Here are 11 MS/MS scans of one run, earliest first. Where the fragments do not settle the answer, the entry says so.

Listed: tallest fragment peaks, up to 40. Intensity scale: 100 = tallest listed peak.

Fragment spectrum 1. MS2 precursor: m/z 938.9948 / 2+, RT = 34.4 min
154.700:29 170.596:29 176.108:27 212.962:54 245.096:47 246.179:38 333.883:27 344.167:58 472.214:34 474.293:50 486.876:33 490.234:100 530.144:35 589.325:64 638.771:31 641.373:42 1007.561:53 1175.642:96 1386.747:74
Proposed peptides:
- ATLAQRPAPTPAPNPM[Oxidation]VQ at M+1 | weak
Fragment annotation:
490.234	y4+
1175.642	b12+
1386.747	b14+
1007.561	b10+
641.373	b6+

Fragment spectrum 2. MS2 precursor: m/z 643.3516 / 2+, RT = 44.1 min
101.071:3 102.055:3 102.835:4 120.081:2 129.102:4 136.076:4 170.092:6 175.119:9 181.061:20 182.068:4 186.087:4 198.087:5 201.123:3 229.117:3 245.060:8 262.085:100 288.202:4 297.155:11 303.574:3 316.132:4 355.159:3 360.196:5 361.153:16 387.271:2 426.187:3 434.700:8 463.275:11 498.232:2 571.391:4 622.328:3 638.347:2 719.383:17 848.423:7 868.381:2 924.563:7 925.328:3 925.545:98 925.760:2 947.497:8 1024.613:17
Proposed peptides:
- NM[Oxidation]VPQQ[Deamidated]ALVIR | weak
- NM[Oxidation]VPQ[Deamidated]QALVIR | weak
The doubt is over which residue is modified.
Fragment annotation (top candidate):
262.085	b2+
925.545	y8+
1024.613	y9+
361.153	b3+
463.275	y8++
297.155	b3-CH4SO+
175.119	y1+
245.060	b2-NH3+
198.087	b2-CH4SO+
571.391	y5+
288.202	y2+
101.071	immonium Q
355.159	internal-PQQ[Deamidated]
387.271	y3+
638.347	internal-PQQ[Deamidated]ALV

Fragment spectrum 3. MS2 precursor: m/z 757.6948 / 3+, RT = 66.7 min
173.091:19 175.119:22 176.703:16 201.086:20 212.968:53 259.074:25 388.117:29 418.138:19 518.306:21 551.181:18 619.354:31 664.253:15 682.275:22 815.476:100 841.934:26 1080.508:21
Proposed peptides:
- EM[Oxidation]EYIC[Propionamide]NELNQPVTFPVR at M+2 | strong
Explained intensity: 69%
Taxon: Bos taurus
Residues the ladder does not order: E1-I5, C6-Q11, P12-V13, F15-V17
Fragment annotation:
815.476	y7+
619.354	y5+
388.117	b3-H2O+
841.934	y14-H2O++
259.074	b2-H2O+
682.275	b5+
175.119	y1+
518.306	y4+
418.138	internal-C[Propionamide]NE
551.181	b4-H2O+

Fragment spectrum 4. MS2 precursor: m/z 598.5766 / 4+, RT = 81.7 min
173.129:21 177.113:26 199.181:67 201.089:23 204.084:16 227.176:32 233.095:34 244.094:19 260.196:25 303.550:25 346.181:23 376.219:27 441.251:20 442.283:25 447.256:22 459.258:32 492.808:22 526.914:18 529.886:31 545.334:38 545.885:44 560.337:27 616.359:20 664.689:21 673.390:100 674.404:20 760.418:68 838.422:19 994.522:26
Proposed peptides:
- IITMLPTSINAIEAYSGAN[Deamidated]GILK | strong
Explained intensity: 57%
Taxon: Bos taurus
Residues the ladder does not order: T3-M4, L5-E13, A14-Y15, N19-I21, L22-K23
Fragment annotation:
673.390	y7+
760.418	y8+
199.181	a2+
545.334	y5+
233.095	internal-TM
459.258	b4+
227.176	b2+
994.522	y10+
260.196	y2+
346.181	internal-ITM
616.359	y6+
441.251	b4-H2O+
244.094	internal-GAN[Deamidated]

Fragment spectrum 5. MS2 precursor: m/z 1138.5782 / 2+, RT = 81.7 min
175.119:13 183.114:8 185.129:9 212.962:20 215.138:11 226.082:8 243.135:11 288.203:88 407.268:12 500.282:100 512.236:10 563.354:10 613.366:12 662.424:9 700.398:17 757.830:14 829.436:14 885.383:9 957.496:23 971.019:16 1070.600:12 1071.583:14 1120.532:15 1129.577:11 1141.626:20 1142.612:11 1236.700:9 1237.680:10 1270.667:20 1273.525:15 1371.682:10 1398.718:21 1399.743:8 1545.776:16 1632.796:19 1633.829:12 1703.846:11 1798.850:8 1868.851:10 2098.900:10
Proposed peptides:
- ELLSEASFQEALQESIPDIR at M+1 | very strong
Explained intensity: 63%
Taxon: Bos taurus
Residues the ladder does not order: E1-L2, L3-E5, P17-D18
Fragment annotation:
500.282	y4+
288.203	y2+
957.496	y8+
1398.718	y12+
1270.667	y11+
1141.626	y10+
1632.796	y14+
700.398	y6+
1545.776	y13+
829.436	y7+
175.119	y1+
1070.600	y9+
613.366	y5+
215.138	a2+
1703.846	y15+
243.135	b2+
1129.577	precursor-NH3++
185.129	internal-AL

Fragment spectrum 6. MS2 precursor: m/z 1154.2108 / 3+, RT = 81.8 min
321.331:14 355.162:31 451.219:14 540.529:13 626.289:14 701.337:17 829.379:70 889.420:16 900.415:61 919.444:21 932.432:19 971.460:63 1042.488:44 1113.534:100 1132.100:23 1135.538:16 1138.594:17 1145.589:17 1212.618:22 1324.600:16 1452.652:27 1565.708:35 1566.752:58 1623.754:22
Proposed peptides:
- DYLGDFIEHYAQLGPSSPEQVAAAAGAEEGGGPR at M+1 | strong
Explained intensity: 75%
Taxon: Bos taurus
Residues the ladder does not order: D1-A11, P15-S17, P18-Q20, G26-A27, E28-R34
Fragment annotation:
1113.534	y13+
829.379	y9+
971.460	y11+
900.415	y10+
1566.752	y17+
1042.488	y12+
1565.708	b13+
355.162	internal-PEQ
1452.652	b12+
1212.618	y14+
919.444	y20++
701.337	y7+
1324.600	b11+

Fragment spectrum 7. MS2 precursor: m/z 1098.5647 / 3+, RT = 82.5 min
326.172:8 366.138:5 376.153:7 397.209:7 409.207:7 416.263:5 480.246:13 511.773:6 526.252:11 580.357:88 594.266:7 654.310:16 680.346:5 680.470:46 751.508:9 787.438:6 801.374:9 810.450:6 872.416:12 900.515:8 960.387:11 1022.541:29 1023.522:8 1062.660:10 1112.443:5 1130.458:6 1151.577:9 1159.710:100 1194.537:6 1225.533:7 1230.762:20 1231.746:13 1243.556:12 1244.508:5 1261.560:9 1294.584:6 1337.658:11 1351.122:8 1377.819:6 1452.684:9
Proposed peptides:
- TEADSEQQASTLPDLAEQFAPPDVAPPLLIK at M+2 | strong
Explained intensity: 66%
Taxon: Bos taurus
Residues the ladder does not order: T1-A9, S10-L12, P13-Q18, P22-V24, P26-K31
Fragment annotation:
1159.710	y11+
580.357	y11++
680.470	y6+
1230.762	y12+
654.310	internal-PDLAEQ
480.246	internal-PPDVA
1243.556	b12-H2O+
960.387	b9+
526.252	internal-PDLAE
1062.660	y10+
1261.560	b12+
751.508	y7+
326.172	internal-LPD
397.209	internal-PDLA
409.207	internal-PPDV
1130.458	b11-H2O+
1377.819	y13+

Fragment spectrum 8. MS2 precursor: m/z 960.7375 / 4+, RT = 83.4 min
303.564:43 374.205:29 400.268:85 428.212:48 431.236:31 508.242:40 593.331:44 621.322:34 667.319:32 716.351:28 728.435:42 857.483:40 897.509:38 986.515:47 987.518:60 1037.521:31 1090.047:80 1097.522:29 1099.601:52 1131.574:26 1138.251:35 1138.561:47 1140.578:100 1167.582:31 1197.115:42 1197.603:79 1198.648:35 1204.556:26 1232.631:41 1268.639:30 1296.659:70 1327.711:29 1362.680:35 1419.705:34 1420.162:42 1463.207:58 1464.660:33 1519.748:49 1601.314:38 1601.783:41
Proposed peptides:
- VVDNPIYLSDMGAALTGAESHELQEVLEETNIPKR at M+1 | strong
Explained intensity: 57%
Taxon: Bos taurus
Residues the ladder does not order: V1-N4, P5-Y7, D10-M11, G12-A13, G17-Q24, E25-V26, T30-I32, P33-R35
Fragment annotation:
1140.578	y20++
400.268	y3+
1090.047	y19++
1296.659	y24++
987.518	y8+ M+1
1463.207	y27++
1099.601	y9+
1519.748	y28++
428.212	b4+
986.515	y8+
1197.115	y21++
728.435	y6+
1232.631	y22++
857.483	y7+
508.242	b5-NH3+
1419.705	y26++
621.322	b6-NH3+
1327.711	y11+
374.205	internal-PIY
1131.574	y20-H2O++

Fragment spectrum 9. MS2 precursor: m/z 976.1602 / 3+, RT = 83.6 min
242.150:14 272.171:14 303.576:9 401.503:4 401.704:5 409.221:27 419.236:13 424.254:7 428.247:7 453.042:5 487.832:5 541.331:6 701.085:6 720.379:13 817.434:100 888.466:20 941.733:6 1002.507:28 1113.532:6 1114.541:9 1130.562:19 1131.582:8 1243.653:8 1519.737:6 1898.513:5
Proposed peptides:
- IQSLVQWGLDSYEYLQNAPPGFFPR at M+1 | strong
Explained intensity: 85%
Taxon: Bos taurus
Residues the ladder does not order: I1-Q2, S3-V5, Q6-E13, P20-F22, P24-R25
Fragment annotation:
817.434	y7+
1002.507	y9+
409.221	y7++
888.466	y8+
1130.562	y10+
272.171	y2+
242.150	b2+
419.236	y3+
720.379	y6+
1114.541	y10-NH3+ M+1
1243.653	y11+
424.254	b4-H2O+
428.247	internal-QSLV
541.331	b5+
1519.737	b13+
1113.532	y10-NH3+

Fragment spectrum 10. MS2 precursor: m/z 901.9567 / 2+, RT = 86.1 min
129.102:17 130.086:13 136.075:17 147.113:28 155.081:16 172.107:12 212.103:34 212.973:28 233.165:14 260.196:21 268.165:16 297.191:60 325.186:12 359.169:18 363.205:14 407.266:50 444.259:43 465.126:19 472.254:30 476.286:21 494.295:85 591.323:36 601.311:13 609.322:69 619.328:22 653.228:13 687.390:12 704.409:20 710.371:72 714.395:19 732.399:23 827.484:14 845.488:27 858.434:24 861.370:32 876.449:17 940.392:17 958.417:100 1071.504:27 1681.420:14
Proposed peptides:
- GPGLFFILPC[Trioxidation]TDSFIK | strong
Explained intensity: 79%
Taxon: Bos taurus
Residues the ladder does not order: G1-P2
Fragment annotation:
958.417	y8+
494.295	y4+
710.371	y6+
609.322	y5+
297.191	a4+
407.266	y3+
444.259	a5+
212.103	b3+
861.370	y7+
472.254	b5+
147.113	y1+
845.488	b8+
1071.504	y9+
732.399	b7+
619.328	b6+
260.196	y2+
476.286	y4-H2O+
704.409	a7+
465.126	internal-PC[Trioxidation]TD
714.395	b7-H2O+
129.102	y1-H2O+
268.165	internal-PGL
155.081	b2+
827.484	b8-H2O+
601.311	b6-H2O+
130.086	y1-NH3+
325.186	b4+

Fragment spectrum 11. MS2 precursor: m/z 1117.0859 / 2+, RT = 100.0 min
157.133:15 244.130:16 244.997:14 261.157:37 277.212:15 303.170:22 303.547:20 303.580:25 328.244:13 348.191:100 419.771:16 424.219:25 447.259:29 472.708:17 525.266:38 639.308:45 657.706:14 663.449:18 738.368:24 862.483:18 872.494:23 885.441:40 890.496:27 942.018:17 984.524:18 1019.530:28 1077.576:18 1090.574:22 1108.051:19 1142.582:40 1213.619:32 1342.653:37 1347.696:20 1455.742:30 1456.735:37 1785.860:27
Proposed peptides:
- ALYVSDKLEAGTVFVNTYNK at M+1 | very strong
Explained intensity: 67%
Taxon: Bos taurus
Residues the ladder does not order: A1-Y3, S5-K7, G11-V13, N19-K20
Fragment annotation:
348.191	b3+
639.308	y5+
885.441	y7+
1142.582	y10+
525.266	y4+
1342.653	y12+
1456.735	y13+ M+1
261.157	y2+
1213.619	y11+
1455.742	y13+
447.259	b4+
1019.530	b9+
890.496	b8+
424.219	y3+
738.368	y6+
872.494	b8-H2O+
1090.574	b10+
244.130	y2-NH3+
157.133	a2+

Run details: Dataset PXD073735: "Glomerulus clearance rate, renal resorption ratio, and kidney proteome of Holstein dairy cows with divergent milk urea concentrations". The sample material stems from Bos taurus. The sample: strain: German Holstein; material: kidney cortex and medulla; medium: total mixed ration, 15% crude protein. Digested with trypsin. Mass spectrometer used: Q Exactive HF.